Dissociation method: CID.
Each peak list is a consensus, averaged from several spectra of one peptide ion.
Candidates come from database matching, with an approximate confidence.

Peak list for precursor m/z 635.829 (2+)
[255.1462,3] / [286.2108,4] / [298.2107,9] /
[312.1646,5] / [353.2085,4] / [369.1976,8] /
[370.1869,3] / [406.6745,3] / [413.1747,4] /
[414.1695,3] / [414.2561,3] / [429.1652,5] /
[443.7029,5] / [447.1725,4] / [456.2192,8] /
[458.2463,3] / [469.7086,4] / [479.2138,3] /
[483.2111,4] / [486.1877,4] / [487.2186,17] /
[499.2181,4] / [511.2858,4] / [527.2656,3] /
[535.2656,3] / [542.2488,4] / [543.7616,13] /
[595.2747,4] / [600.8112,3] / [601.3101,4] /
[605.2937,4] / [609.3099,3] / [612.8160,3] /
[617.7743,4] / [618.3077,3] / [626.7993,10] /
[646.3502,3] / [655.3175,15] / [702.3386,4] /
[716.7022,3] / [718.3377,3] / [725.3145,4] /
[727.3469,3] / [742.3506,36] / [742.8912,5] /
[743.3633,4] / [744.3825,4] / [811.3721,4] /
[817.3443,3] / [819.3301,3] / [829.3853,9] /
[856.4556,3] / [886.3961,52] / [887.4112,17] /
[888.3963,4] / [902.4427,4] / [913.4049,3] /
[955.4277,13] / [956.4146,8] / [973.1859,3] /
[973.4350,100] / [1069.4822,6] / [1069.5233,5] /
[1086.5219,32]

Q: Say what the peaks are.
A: 298.2107 [b3], 312.1646 [y2], 369.1976 [y3], 406.6745 [y8-NH3 2+], 443.7029 [y9 2+], 456.2192 [y4], 487.2186 [y10 2+], 511.2858 [b6-H2O], 527.2656 [y5], 543.7616 [y11 2+], 626.7993 [parent-H2O 2+], 655.3175 [y6], 725.3145 [y7-NH3], 727.3469 [b8-NH3], 742.3506 [y7], 743.3633 [y7 M+1], 744.3825 [b8], 811.3721 [y8-H2O], 829.3853 [y8], 886.3961 [y9], 887.4112 [y9 M+1], 902.4427 [b10], 955.4277 [y10-H2O], 956.4146 [y10-NH3], 973.4350 [y10], 1069.4822 [y11-NH3], 1086.5219 [y11]

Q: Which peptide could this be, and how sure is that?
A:
1. ALISGSSQASGHR, probability 0.99

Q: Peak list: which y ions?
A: y2, y3, y4, y5, y6, y7, y8, y9, y10 and y11.

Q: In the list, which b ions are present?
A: b3, b8 and b10.